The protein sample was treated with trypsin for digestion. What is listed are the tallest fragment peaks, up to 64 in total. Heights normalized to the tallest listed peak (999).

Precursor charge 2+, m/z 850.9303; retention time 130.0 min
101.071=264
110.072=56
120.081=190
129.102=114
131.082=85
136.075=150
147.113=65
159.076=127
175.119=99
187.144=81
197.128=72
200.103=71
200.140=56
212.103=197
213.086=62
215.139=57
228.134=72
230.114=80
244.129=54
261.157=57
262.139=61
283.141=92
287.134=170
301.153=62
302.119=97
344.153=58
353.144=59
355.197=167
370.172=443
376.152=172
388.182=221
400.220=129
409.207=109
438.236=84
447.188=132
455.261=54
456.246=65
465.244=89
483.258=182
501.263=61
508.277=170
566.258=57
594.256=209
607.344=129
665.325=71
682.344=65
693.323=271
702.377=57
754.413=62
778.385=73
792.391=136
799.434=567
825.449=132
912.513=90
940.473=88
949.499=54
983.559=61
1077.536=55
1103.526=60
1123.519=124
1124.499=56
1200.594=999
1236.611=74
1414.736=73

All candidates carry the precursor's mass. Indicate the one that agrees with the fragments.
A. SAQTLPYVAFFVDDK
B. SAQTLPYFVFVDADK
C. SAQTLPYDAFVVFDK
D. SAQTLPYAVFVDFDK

SAQTLPYDAFVVFDK, labeled C. Ion matches (b and y): 10 for A, 10 for B, 14 for C and 11 for D.

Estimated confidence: 99%
Peak identities:
1200.594 → y10
370.172 → b4-H2O
693.323 → int(PYDAFV)
101.071 → Imm-Q
388.182 → b4
594.256 → int(PYDAF)
212.103 → int(QT-H2O)
120.081 → Imm-F
483.258 → b5-H2O
376.152 → int(PYD)
287.134 → b3
508.277 → y4
136.075 → Imm-Y
447.188 → int(PYDA)
825.449 → y7
607.344 → y5
159.076 → b2
129.102 → y1-H2O
409.207 → y3
283.141 → int(AQT-H2O)
940.473 → y8
131.082 → a2
187.144 → int(TL-CO)
230.114 → int(QT)
1414.736 → y12
197.128 → int(TL-H2O)
200.103 → int(AQ)
147.113 → y1
301.153 → int(AQT)
754.413 → y6
501.263 → b5
262.139 → y2
215.139 → int(TL)
244.129 → y2-H2O